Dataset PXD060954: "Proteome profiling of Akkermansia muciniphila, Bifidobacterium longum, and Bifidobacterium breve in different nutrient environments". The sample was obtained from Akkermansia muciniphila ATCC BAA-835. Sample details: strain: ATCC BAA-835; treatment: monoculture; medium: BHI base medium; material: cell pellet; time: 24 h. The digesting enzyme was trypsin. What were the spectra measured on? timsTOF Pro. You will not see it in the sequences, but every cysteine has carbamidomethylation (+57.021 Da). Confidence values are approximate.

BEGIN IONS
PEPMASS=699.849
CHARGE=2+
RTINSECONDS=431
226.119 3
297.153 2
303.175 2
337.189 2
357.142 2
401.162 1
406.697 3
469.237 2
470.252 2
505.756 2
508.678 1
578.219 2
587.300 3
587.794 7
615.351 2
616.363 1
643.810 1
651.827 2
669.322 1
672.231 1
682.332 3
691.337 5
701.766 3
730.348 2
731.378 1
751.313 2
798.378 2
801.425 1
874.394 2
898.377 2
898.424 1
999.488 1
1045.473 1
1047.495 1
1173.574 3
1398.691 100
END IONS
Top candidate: PQKDEADIAQQR
Confidence in the match: high
Theoretical neutral mass: 1397.6899 Da
Matched intensity: 72%
Bond coverage: 7 of 11
Source protein: Pyruvate flavodoxin/ferredoxin oxidoreductase domain protein (Amuc_0799, B2UQ98)
Position in protein: 933-944
Organism: Akkermansia muciniphila
Observed mass: 1397.683 Da
Order not fixed by the main ion series: P1-Q2, I8-Q10, Q11-R12
Annotated peaks: b2 226.12; y2 303.18; b3-NH3 337.19; b4 469.24; y10^2 587.30; y5 615.35; b6 669.32; precursor-NH3^2 691.34; y7 801.43; y9 1045.47; y10 1173.57; precursor 1398.69